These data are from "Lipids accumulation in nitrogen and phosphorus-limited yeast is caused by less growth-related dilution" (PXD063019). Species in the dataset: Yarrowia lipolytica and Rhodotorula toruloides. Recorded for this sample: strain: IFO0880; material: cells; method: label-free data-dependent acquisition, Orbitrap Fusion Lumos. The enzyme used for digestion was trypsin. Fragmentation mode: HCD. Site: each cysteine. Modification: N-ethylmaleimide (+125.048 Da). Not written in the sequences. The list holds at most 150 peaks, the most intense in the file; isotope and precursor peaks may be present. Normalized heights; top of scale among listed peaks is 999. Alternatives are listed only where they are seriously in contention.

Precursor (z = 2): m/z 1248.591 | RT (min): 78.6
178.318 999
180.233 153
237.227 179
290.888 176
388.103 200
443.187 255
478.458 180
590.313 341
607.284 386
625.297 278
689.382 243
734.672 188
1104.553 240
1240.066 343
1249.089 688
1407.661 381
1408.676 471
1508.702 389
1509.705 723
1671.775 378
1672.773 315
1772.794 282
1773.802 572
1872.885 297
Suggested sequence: SLGYGFVTYTSESDAASAVSQLDK
ID confidence: fairly high, 90%
Runners-up: nothing close
Formula: C109H166N26O41
Theoretical neutral mass: 2495.1704 Da
Measured neutral mass: 2495.167 Da
Order not fixed by the main ion series: S1-F6, S11-S13, D14-A18, S20-K24
Fragment ions: 1773.802 (y17 isotope), 1408.676 (y14 isotope), 1508.702 (y15), 607.284 (b6-H2O), 1407.661 (y14), 1671.775 (y16), 1240.066 (precursor-NH3 2+), 590.313 (y5), 1672.773 (y16 isotope), 1772.794 (y17), 625.297 (b6), 689.382 (y6), 1104.553 (y11)